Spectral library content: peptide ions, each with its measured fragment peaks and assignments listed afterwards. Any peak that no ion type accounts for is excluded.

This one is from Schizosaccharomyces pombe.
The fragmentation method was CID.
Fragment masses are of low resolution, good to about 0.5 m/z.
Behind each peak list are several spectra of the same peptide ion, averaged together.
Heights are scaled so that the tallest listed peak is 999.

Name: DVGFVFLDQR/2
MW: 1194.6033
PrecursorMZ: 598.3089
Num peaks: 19
187.10 86 a2
272.20 92 b3
303.20 171 y2
391.20 120 a4
418.30 264 y3
490.30 88 a5
491.30 118 y8++
518.30 505 b5
519.30 100 b5 isotope
531.40 246 y4
540.80 76 y9++
589.10 446 prec-H2O++
665.30 147 b6
678.30 999 y5
679.40 217 y5 isotope
777.40 755 y6
893.40 117 b8
981.50 373 y8
982.50 135 y8 isotope
Chance of being right: 0.99

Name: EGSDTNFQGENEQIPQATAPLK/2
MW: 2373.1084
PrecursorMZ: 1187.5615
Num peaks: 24
357.20 37 y3
529.30 49 y5
586.30 37 b6-H2O
600.40 56 y6
733.20 54 b7-H2O
825.40 999 y8
826.60 288 y8 isotope
938.50 137 y9
1066.70 59 y10
1290.50 32 b12-H2O
1291.50 55 b12-NH3
1309.60 113 y12
1310.60 33 y12 isotope
1436.40 33 b13
1495.70 189 y14
1496.60 80 y14 isotope
1531.60 363 b14-H2O
1532.40 295 b14-H2O isotope
1549.70 242 b14
1550.60 98 b14 isotope
1623.80 51 y15
1624.70 30 y15 isotope
1770.90 44 y16
1827.80 39 b17-H2O
Chance of being right: 0.99

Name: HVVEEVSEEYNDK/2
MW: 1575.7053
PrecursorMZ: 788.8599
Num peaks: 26
237.10 129 b2
318.30 116 b3-H2O
539.30 135 y4
594.30 102 b5
649.30 69 b11-H2O++
668.30 146 y5
669.30 45 y5 isotope
693.50 265 b6
694.40 76 b6 isotope
884.40 318 y7
885.40 102 y7 isotope
983.40 194 y8
984.40 57 y8 isotope
1038.60 131 b9
1039.40 89 b9 isotope
1112.60 143 y9
1113.60 46 y9 isotope
1201.60 81 b10
1241.60 216 y10
1242.60 110 y10 isotope
1323.50 45 y11-NH3
1340.60 999 y11
1341.50 484 y11 isotope
1430.70 85 b12
1439.70 123 y12
1440.80 48 y12 isotope
Chance of being right: 0.99